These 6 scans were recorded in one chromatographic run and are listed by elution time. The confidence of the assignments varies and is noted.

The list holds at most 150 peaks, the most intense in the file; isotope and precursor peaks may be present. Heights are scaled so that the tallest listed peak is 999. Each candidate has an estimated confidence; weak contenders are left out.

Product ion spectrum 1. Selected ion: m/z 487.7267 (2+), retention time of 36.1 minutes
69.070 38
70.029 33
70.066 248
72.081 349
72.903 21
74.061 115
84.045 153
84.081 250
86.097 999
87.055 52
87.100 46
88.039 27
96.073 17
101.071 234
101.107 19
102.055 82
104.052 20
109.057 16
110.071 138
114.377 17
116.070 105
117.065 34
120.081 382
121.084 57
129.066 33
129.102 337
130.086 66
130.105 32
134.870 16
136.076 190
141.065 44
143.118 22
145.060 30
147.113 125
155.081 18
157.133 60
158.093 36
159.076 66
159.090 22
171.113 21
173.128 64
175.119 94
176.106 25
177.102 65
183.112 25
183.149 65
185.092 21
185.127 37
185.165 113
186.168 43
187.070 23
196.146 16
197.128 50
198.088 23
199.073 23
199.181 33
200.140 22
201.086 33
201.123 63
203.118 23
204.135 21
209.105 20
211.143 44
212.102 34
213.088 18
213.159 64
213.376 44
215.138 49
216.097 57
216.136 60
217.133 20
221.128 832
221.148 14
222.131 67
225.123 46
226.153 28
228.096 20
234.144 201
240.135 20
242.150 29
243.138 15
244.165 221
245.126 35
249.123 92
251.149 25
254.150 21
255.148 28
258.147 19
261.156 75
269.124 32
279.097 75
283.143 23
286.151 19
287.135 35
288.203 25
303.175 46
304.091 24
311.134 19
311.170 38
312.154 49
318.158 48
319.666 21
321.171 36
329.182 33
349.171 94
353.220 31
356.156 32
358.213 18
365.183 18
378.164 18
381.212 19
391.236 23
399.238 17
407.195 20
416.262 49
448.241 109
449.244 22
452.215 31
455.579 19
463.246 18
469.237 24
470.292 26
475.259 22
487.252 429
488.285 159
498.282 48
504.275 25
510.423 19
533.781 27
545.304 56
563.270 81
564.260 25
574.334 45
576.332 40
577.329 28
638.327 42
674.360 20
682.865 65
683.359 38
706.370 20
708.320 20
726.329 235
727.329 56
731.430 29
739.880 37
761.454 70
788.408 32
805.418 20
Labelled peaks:
- 147.11: y1
- 234.14: y2
- 349.17: y3
- 448.24: y4
- 563.27: y5
- 726.33: y6
- 249.12: b2
- 129.10: y1-H2O
- 130.09: y1-NH3
- 216.14: y2-H2O
- 708.32: y6-H2O
- 74.06: a1
- 221.13: a2
- 378.16: int YDV
- 72.08: V immonium
- 84.08: K-NH3 immonium
- 88.04: D immonium
- 101.11: K immonium
- 120.08: F immonium
- 136.08: Y immonium
- 121.08: F immonium iso1
- 130.11: y1-H2O iso1
- 222.13: a2 iso1
- 449.24: y4 iso1
- 727.33: y6 iso1
Putative IDs:
1. TFYDVDSK [almost certain, 99%]

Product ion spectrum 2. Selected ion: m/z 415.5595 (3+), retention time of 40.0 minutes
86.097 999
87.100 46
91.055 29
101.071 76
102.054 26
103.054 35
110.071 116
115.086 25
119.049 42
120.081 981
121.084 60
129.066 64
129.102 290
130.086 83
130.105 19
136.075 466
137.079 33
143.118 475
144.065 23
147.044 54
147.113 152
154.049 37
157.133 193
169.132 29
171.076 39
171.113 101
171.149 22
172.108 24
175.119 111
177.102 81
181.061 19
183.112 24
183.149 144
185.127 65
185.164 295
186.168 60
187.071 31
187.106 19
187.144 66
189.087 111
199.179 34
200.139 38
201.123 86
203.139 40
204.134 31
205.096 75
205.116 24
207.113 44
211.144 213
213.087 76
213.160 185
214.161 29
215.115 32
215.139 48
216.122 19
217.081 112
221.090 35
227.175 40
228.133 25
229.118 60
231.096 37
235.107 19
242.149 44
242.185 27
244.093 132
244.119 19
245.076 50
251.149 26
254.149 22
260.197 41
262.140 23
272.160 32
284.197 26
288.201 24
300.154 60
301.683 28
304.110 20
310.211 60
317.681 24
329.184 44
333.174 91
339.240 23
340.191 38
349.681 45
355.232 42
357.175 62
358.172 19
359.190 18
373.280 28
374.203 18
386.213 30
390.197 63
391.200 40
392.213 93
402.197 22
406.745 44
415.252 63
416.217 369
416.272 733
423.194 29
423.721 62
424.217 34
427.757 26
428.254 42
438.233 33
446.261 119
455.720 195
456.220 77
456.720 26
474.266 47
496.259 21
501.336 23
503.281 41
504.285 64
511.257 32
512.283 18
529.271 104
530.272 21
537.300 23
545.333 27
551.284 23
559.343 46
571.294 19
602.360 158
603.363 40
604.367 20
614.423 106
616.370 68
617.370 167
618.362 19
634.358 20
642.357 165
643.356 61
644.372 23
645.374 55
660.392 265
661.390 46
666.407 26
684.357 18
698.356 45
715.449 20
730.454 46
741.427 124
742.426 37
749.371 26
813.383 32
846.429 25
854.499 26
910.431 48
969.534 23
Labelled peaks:
- 147.11: y1
- 392.21: y4
- 529.27: y5
- 642.36: y6
- 741.43: y7
- 854.50: y8
- 427.76: y8++
- 969.53: y9
- 205.10: b2
- 129.10: y1-H2O
- 130.09: y1-NH3
- 374.20: y4-H2O
- 511.26: y5-H2O
- 177.10: a2
- 244.09: int GAD
- 300.15: int ADL
- 357.18: int GADL
- 86.10: L/I immonium
- 110.07: H immonium
- 120.08: F immonium
- 87.10: L/I immonium iso1
- 121.08: F immonium iso1
- 130.11: y1-H2O iso1
- 530.27: y5 iso1
- 643.36: y6 iso1
- 742.43: y7 iso1
Putative IDs:
1. FGADLVIHSGTK [almost certain, 99%]
Further peaks fit a co-eluting peptide: GITILGEK (2+), giving b2 171.11, b3 272.16, y3 333.17, y4 446.26, y5 559.34, y6 660.39

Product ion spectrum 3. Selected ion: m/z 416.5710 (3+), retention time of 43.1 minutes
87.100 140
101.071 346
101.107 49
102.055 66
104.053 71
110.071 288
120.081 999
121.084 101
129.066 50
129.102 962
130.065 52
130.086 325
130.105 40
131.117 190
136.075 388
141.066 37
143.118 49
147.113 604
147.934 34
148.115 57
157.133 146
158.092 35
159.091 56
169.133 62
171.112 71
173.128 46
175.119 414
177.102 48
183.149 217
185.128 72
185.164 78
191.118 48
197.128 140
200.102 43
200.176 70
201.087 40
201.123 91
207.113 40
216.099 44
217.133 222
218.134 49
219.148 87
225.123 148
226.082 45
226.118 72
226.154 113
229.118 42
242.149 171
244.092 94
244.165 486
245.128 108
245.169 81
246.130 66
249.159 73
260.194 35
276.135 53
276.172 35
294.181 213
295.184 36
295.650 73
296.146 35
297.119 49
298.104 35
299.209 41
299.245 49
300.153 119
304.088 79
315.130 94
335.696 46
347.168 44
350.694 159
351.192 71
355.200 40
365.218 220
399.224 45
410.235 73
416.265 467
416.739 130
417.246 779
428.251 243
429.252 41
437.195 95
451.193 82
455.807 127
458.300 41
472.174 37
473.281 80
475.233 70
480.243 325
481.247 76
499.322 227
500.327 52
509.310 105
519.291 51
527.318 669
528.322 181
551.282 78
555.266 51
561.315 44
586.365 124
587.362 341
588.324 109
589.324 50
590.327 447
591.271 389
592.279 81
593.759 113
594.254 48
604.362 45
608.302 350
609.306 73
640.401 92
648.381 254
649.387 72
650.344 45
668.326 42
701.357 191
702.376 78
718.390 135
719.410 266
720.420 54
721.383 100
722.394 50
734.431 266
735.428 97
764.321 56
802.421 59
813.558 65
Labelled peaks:
- 147.11: y1
- 294.18: y2
- 365.22: y3
- 480.24: y4
- 608.30: y5
- 721.38: y6
- 299.21: b3
- 428.25: b4
- 527.32: b5
- 640.40: b6
- 129.10: y1-H2O
- 130.09: y1-NH3
- 276.17: y2-H2O
- 591.27: y5-NH3
- 295.65: y5-H2O++
- 296.15: y5-NH3++
- 410.24: b4-H2O
- 509.31: b5-H2O
- 101.11: a1
- 200.18: a2
- 499.32: a5
- 300.15: int VAE
- 315.13: int QDA
- 399.22: int VAEV
- 101.07: Q immonium
- 102.06: E immonium
- 120.08: F immonium
- 121.08: F immonium iso1
- 130.11: y1-H2O iso1
- 148.12: y1 iso1
- 295.18: y2 iso1
- 429.25: b4 iso1
- 481.25: y4 iso1
- 500.33: a5 iso1
- 528.32: b5 iso1
- 592.28: y5-NH3 iso1
- 609.31: y5 iso1
Putative IDs:
1. KVAEVIQDAFK [almost certain, 99%]

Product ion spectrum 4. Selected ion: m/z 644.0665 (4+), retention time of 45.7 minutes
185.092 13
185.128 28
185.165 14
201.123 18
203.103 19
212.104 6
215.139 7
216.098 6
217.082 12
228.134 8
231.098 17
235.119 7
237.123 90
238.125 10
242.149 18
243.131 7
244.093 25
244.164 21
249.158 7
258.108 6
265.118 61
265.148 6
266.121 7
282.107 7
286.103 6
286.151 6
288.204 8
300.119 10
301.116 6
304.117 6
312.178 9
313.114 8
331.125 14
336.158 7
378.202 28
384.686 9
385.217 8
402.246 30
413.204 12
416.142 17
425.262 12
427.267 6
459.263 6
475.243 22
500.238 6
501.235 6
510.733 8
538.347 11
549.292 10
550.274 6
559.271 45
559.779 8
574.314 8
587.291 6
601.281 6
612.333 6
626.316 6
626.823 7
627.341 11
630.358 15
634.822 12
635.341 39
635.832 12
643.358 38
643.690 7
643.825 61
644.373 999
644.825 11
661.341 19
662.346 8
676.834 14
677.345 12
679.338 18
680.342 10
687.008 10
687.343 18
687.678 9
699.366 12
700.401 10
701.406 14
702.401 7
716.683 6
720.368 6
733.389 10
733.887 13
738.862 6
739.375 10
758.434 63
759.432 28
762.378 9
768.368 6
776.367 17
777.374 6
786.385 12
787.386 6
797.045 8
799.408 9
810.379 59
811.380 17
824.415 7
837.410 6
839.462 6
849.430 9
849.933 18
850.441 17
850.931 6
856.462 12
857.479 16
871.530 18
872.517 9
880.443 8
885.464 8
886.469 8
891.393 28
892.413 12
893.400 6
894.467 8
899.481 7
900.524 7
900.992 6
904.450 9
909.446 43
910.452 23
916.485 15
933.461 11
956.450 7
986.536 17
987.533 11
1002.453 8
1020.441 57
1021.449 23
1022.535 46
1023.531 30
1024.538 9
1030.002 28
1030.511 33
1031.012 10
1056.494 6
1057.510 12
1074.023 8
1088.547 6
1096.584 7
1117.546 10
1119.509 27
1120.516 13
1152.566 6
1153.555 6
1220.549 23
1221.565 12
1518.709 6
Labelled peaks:
- 312.18: y2
- 475.24: y3
- 574.31: y4
- 661.34: y5
- 776.37: y6
- 891.39: y7
- 1020.44: y8
- 1119.51: y9
- 1220.55: y10
- 1518.71: y13
- 880.44: y15++
- 1030.00: y18++
- 687.01: y18+++
- 797.05: y22+++
- 185.13: b2
- 242.15: b3
- 677.35: b14++
- 228.13: int IGG
- 244.09: int GGE
- 282.11: int PSD-H2O
- 300.12: int PSD
- 331.13: int GGES
- 413.20: int PSDI
- 427.27: int IKAN
- 612.33: int PSDIKA
- 662.35: y5 iso1
- 687.34: y18+++ iso1
- 687.68: y18+++ iso2
- 777.37: y6 iso1
- 1021.45: y8 iso1
- 1030.51: y18++ iso1
- 1031.01: y18++ iso2
- 1120.52: y9 iso1
Putative IDs:
1. AIGGESPSDIKANITVEDDSVYHR [more likely than not, 70%]
2. ALGGESPSDIKANITVEDDSVYHR [less likely, 25%]

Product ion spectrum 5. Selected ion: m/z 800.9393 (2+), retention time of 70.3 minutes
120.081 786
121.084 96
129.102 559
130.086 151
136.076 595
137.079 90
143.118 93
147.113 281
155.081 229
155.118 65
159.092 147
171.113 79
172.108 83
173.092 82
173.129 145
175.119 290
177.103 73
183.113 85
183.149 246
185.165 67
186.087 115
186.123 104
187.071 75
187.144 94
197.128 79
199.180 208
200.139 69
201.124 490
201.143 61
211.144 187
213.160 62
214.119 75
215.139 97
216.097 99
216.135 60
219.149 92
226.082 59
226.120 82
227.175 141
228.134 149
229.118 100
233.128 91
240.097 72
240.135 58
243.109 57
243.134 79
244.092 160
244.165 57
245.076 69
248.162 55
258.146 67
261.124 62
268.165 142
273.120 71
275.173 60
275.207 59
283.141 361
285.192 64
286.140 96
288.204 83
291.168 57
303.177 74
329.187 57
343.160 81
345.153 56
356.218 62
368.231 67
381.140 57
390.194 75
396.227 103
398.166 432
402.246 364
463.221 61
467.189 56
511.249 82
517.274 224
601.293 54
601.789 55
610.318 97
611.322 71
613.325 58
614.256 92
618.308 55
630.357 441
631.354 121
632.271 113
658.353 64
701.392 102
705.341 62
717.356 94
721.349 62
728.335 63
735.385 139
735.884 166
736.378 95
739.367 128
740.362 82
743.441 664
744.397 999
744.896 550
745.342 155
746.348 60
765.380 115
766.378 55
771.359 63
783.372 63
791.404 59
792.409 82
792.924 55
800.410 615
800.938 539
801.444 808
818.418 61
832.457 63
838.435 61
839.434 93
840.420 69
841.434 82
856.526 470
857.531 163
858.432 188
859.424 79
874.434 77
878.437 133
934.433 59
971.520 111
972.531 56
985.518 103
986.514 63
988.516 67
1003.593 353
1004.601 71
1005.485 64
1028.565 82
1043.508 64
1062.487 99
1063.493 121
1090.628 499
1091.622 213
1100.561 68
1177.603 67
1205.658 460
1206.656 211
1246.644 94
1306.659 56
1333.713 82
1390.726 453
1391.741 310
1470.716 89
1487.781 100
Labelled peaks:
- 175.12: y1
- 288.20: y2
- 402.25: y3
- 517.27: y4
- 630.36: y5
- 743.44: y6
- 856.53: y7
- 1003.59: y8
- 1090.63: y9
- 1205.66: y10
- 1333.71: y11
- 1390.73: y12
- 1487.78: y13
- 744.40: y13++
- 211.14: b2
- 268.17: b3
- 396.23: b4
- 511.25: b5
- 745.34: b7
- 858.43: b8
- 971.52: b9
- 613.33: y5-NH3
- 658.35: y11-H2O++
- 735.39: y13-H2O++
- 735.88: y13-NH3++
- 840.42: b8-H2O
- 183.15: a2
- 368.23: a4
- 717.36: a7
- 800.94: precursor++
- 155.08: int PG
- 186.09: int GQ
- 199.18: int II-CO
- 200.14: int NI-CO
- 201.12: int LD-CO
- 216.10: int QD-CO
- 227.18: int II
- 228.13: int NI
- 229.12: int LD
- 244.09: int QD
- 283.14: int PGQ
- 343.16: int LDN
- 398.17: int PGQD
- 463.22: int DSFI
- 632.27: int PGQDSF
- 120.08: F immonium
- 121.08: F immonium iso1
- 744.90: y13++ iso1
- 746.35: b7 iso1
- 801.44: precursor++ iso1
- 857.53: y7 iso1
- 972.53: b9 iso1
- 1004.60: y8 iso1
- 1091.62: y9 iso1
- 1206.66: y10 iso1
- 1391.74: y12 iso1
Putative IDs:
1. IPGQDSFIILDNIR [almost certain, 99%]

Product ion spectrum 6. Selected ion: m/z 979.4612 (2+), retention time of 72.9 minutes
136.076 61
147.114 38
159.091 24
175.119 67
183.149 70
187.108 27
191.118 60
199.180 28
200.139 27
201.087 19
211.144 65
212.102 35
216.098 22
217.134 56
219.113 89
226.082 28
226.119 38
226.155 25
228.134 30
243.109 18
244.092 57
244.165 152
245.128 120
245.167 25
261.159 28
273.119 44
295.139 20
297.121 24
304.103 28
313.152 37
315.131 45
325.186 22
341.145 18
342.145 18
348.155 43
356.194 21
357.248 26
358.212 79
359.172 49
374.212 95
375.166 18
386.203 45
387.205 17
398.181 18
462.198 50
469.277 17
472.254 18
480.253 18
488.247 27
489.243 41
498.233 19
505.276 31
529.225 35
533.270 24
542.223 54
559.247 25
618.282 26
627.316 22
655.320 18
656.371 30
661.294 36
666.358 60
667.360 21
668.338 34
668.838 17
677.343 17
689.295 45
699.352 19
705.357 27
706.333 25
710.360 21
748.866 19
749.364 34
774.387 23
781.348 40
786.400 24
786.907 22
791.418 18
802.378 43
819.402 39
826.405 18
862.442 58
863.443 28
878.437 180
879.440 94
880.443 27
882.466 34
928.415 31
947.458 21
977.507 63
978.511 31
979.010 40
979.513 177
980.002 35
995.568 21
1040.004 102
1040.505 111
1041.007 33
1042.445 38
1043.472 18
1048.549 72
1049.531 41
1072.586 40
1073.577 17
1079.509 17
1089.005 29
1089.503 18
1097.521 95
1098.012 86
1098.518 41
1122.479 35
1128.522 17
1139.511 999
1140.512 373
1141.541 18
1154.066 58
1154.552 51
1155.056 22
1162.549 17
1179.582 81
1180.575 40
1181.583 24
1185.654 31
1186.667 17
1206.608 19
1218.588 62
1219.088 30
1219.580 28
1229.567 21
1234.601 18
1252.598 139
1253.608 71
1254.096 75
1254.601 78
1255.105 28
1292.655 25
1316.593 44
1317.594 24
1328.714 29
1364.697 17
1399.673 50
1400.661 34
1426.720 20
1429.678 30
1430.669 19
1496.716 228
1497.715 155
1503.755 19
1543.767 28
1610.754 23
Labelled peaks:
- 175.12: y1
- 374.21: y3
- 489.24: y4
- 618.28: y5
- 781.35: y6
- 928.42: y7
- 1042.45: y8
- 1139.51: y9
- 1252.60: y10
- 1399.67: y11
- 1496.72: y12
- 748.87: y12++
- 1610.75: y13
- 219.11: b2
- 348.16: b3
- 462.20: b4
- 559.25: b5
- 819.40: b7
- 1122.48: y9-NH3
- 1234.60: y10-H2O
- 542.22: b5-NH3
- 689.30: b6-NH3
- 802.38: b7-NH3
- 191.12: a2
- 183.15: int LP-CO
- 201.09: int AE
- 211.14: int LP
- 212.10: int NP
- 216.10: int EN-CO
- 217.13: int PF-CO
- 226.08: int EN-H2O
- 244.09: int EN
- 245.13: int PF
- 261.16: int FL
- 297.12: int AEN-H2O
- 315.13: int AEN
- 325.19: int LPN
- 341.15: int ENP
- 358.21: int PFL
- 359.17: int NPF
- 472.25: int NPFL
- 136.08: Y immonium
- 1140.51: y9 iso1
- 1253.61: y10 iso1
- 1254.60: y10 iso2
- 1497.72: y12 iso1
Putative IDs:
1. FAENPFLPNFYEDQAR [almost certain, 99%]

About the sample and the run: Taxonomy: Maribacter sp. MAR_2009_72. Recorded for this sample: strain: MAR_2009_72 (DSM 29384); material: cells; medium: HaHa_100V with 0.3 g/L casamino acids; treatment: galactose; dose: 2 g/L; time: harvest at OD600 0.25. The protease here was trypsin. The mass spectrometer used was Q Exactive HF, with HCD as the fragmentation method.